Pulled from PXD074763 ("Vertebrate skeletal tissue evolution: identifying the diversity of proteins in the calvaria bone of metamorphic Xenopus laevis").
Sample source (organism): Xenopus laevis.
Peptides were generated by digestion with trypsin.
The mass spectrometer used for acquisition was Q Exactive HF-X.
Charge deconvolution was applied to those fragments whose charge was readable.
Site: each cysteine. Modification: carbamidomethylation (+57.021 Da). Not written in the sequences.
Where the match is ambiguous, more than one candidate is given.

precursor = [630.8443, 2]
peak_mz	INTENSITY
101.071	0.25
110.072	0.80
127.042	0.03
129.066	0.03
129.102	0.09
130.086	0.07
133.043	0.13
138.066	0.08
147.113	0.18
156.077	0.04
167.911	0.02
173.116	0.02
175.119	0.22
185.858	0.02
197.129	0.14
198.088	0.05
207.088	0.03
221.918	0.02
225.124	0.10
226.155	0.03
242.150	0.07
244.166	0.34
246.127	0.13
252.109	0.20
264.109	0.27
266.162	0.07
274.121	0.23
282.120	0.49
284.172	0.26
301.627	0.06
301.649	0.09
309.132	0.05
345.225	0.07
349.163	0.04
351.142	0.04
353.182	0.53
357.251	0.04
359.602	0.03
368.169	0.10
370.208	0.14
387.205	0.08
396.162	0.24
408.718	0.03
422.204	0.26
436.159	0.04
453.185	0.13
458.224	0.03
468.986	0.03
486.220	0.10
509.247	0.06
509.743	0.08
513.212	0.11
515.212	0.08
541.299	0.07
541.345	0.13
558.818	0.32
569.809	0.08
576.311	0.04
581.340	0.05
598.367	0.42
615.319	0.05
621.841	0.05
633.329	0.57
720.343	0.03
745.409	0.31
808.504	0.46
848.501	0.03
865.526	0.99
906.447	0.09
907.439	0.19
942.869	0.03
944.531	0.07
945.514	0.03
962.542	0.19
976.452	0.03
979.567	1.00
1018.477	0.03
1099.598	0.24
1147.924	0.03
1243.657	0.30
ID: SGHNGPIGPVGLR
Posterior probability: 99%
Competing matches: none found
Backbone bonds with an ion: 8 of 12
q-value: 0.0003
Observed mass: 1259.674 Da
Stretches of unproven order: S1-G2, P6-I7, P9-V10, G11-L12
Peak assignments: [(110.072, "imm H"), (175.119, "y1"), (197.129, "int(PV)"), (252.109, "int(HN)"), (264.109, "b3-H2O"), (282.120, "b3"), (309.132, "int(GHN)"), (345.225, "y3"), (368.169, "a4"), (396.162, "b4"), (436.159, "b5-NH3"), (453.185, "b5"), (541.345, "y5"), (558.818, "y11^2+"), (581.340, "y6-NH3"), (598.367, "y6"), (621.841, "parent-H2O^2+"), (720.343, "b8"), (808.504, "y8"), (848.501, "y9-NH3"), (865.526, "y9"), (962.542, "y10-NH3"), (979.567, "y10"), (1099.598, "y11-NH3")]